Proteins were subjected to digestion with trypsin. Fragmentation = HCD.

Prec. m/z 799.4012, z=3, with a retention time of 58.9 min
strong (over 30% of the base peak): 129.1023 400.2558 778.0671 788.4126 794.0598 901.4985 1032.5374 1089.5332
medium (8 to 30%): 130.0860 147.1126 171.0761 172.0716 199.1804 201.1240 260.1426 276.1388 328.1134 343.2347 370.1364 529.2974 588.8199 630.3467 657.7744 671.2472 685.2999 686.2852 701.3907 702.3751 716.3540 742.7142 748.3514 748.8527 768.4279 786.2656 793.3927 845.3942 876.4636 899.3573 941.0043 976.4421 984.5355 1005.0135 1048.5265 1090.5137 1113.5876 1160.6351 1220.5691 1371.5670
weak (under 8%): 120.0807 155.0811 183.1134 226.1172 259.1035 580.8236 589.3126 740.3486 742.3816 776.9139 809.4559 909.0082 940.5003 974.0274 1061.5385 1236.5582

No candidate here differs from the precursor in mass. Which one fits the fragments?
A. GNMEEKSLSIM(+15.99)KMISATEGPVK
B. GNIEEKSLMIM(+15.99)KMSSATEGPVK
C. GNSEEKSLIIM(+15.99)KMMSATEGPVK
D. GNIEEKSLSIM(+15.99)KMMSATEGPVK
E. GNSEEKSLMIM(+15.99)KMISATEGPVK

E
Count of matched b and y ions: 16 for A, 8 for B, 13 for C, 8 for D and 21 for E.

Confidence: near certain
Peak annotations:
129.1023	y1-H2O
130.0860	y1-NH3
147.1126	y1
155.0811	internal GP
172.0716	b2
183.1134	internal SL-H2O
201.1240	internal SL
259.1035	b3
260.1426	internal KM
276.1388	internal M(+15.99)K
343.2347	y3
370.1364	b4-H2O
400.2558	y4
529.2974	y5
580.8236	y11²⁺
630.3467	y6
701.3907	y7
702.3751	y13-NH3²⁺
742.3816	y20³⁺
742.7142	y20³⁺ isotope
748.3514	b13²⁺
748.8527	b13²⁺ isotope
778.0671	parent-CH4SO³⁺
788.4126	y8
793.3927	parent-H2O³⁺
845.3942	b8
876.4636	y16²⁺
901.4985	y9
940.5003	y17²⁺
976.4421	b9
1005.0135	y18²⁺
1032.5374	y10
1089.5332	b10
1160.6351	y11
1236.5582	b11